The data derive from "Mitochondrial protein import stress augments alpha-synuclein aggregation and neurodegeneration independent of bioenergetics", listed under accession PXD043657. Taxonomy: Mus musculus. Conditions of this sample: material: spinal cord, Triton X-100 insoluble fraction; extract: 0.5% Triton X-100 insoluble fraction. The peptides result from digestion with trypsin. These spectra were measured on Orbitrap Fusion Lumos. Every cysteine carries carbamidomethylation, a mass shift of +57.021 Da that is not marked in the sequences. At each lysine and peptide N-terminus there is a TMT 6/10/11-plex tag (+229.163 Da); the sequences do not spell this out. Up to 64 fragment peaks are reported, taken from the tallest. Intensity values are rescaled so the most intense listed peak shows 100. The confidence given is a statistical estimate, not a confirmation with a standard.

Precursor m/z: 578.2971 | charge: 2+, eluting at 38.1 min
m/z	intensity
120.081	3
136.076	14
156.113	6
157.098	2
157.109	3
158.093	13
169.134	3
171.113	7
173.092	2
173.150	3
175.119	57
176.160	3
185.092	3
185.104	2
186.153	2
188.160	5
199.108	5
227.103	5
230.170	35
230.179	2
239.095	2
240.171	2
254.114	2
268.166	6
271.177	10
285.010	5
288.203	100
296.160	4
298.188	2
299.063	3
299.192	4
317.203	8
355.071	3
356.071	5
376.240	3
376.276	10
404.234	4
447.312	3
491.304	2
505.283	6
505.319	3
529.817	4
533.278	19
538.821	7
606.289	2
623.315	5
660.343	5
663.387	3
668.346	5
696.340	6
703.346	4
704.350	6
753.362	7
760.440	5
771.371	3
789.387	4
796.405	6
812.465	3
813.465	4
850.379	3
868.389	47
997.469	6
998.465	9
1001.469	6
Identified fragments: [(175.119, "y1+"), (288.203, "y2+"), (623.315, "y5+"), (317.203, "b1+"), (404.234, "b2+"), (533.278, "b3+"), (696.340, "b4+"), (753.362, "b5+"), (868.389, "b6+"), (157.109, "y1-H2O+"), (158.093, "y1-NH3+"), (271.177, "y2-NH3+"), (606.289, "y5-NH3+"), (850.379, "b6-H2O+"), (376.240, "a2+"), (505.283, "a3+"), (668.346, "a4+"), (136.076, "imm(Y)"), (230.170, "tag ion")]
Best hit: SSEYGDLR
Confidence: 99%
Molecular formula: C46[13C]4H79N12[15N]O18
Calculated mass: 1154.5771 Da
Cleavages seen: 7 of 7
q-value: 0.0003
Protein match: Serine/threonine-protein kinase PAK 5 (Pak5, Q8C015)
Position in protein: 209-216
Organism: Mus musculus
Precursor neutral mass: 1154.580 Da
Residues whose order the peaks leave open: none